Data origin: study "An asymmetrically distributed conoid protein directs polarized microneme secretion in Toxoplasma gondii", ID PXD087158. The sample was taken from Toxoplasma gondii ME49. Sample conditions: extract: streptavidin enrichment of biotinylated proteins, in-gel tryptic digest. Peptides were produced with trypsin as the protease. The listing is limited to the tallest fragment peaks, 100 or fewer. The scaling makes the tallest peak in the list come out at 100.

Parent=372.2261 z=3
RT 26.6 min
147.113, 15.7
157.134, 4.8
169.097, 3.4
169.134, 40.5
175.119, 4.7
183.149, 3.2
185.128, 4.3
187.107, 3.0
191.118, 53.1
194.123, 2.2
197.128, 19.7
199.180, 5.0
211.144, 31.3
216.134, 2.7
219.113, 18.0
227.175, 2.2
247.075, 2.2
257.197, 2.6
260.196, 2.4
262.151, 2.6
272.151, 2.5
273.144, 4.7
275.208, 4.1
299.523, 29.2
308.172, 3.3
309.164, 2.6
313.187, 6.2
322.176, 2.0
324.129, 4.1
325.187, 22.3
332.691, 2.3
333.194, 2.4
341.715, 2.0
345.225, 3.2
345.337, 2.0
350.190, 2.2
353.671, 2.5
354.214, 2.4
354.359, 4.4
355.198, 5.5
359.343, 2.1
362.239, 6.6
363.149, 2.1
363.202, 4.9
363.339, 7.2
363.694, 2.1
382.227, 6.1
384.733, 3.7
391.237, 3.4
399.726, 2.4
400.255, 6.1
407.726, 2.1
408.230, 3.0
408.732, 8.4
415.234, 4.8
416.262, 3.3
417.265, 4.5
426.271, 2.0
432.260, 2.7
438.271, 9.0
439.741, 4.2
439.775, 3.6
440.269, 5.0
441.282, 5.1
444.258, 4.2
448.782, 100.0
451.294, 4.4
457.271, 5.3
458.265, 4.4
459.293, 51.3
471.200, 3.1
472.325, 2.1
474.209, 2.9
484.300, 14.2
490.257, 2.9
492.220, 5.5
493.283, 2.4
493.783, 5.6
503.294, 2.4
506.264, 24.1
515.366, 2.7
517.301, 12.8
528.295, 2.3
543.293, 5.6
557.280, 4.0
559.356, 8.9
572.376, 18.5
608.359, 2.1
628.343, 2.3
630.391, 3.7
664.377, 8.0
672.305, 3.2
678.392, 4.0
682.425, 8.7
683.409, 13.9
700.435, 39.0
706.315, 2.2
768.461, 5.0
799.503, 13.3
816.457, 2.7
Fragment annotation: 147.113 (y1 +K), 275.208 (y2 +K), 362.239 (y3 +S), 459.293 (y4 +P), 572.376 (y5 +L), 700.435 (y6 +Q), 799.503 (y7 +V), 400.255 (y7++), 448.782 (y8++ +P), 299.523 (y8+++), 484.300 (y9++ +A), 219.113 (b2 +FA), 415.234 (b4 +PV), 543.293 (b5 +Q), 257.197 (y2-H2O), 441.282 (y4-H2O), 682.425 (y6-H2O), 683.409 (y6-NH3), 341.715 (y6-H2O++), 439.775 (y8-H2O++), 440.269 (y8-NH3++), 191.118 (a2), 169.097 (int(AP)), 169.134 (int(PV-CO)), 183.149 (int(LP-CO)), 197.128 (int(PV)), 211.144 (int(LP)), 216.134 (int(SK)), 313.187 (int(PSK)), 325.187 (int(PVQ)), 426.271 (int(LPSK)), 438.271 (int(PVQL))
Best candidate: FAPVQLPSKK
ID confidence: 0.99
Modified residues: none
Formula: C53H87N13O13
Calculated monoisotopic mass: 1113.6546 Da
Error: +1.6 ppm
Bonds covered: 9 of 9
Protein: DnaK family protein (TGME49_226830, S8F106)
Position in protein: 292-301
Organism: Toxoplasma gondii
Residues whose order the peaks leave open: none
Likely also present: AHDFPEAVAR, charge 3, m/z 371.52; its peaks: 175.119 (y1), 324.129 (b3), 345.225 (y3), 416.262 (y4), 471.200 (b4)